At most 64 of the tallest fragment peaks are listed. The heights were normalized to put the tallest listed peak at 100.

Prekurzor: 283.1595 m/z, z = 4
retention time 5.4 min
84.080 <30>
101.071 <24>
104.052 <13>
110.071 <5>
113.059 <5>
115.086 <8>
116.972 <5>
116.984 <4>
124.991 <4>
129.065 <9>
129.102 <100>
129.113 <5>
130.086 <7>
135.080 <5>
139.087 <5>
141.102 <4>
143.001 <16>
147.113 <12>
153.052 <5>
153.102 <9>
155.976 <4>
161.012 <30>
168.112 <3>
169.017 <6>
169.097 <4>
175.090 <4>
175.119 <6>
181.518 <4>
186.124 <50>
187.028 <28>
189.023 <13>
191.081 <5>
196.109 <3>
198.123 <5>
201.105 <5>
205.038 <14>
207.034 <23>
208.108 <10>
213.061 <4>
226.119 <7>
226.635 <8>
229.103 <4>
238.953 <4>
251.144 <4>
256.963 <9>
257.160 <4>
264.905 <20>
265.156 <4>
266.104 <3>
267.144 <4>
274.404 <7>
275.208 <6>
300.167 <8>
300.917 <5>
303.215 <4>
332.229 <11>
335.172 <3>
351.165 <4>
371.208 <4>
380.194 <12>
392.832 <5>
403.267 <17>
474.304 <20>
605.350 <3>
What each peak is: 147.113 y1, 275.208 y2, 332.229 y3, 403.267 y4, 474.304 y5, 605.350 y6, 251.144 y10 4+, 129.065 b2, 129.102 y1-H2O, 130.086 y1-NH3, 101.071 a2, 84.080 imm(K-NH3), 104.052 imm(M)
Peptide: GAGKNPMAAGKK
Estimated confidence: very strong
Other contenders: none
Modifications: none
Formula: C47H84N16O14S
Calculated monoisotopic mass: 1128.6074 Da
Bonds covered: 7 of 11
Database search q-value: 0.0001
From protein: Uncharacterized protein (TGME49_315610, A0A125YNL3)
Position in protein: 70-81
Observed mass: 1128.609 Da
Residues whose order the peaks leave open: G1-A2, G3-P6

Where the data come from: The sample originates from Toxoplasma gondii ME49. Experimental condition: strain: ME49; extract: in-gel tryptic digest. The digesting enzyme was trypsin. The instrument was Orbitrap Eclipse.